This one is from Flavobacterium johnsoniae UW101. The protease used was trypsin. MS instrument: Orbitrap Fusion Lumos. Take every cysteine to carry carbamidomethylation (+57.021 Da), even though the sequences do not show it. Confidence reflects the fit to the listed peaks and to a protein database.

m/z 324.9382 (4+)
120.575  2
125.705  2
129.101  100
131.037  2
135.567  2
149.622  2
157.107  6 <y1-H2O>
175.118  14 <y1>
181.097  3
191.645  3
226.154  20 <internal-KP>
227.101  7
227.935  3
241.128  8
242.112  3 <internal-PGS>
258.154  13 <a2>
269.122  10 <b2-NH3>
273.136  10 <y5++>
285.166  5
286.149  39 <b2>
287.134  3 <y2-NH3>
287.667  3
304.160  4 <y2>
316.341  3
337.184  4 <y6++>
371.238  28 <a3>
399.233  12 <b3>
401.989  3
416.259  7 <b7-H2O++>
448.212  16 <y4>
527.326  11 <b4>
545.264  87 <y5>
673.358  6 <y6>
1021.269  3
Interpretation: RELKPKPGSER [99%]
Modifications: none | Molecular formula: C55H97N19O17 | Monoisotopic mass: 1295.7310 Da | Precursor mass error: -5.6 ppm | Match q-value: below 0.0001 | From protein: DUF4393 domain-containing protein (Fjoh_4287, A5FBW8) | Measured neutral mass: 1295.724 Da | Stretches of unproven order: R1-E2, G8-S9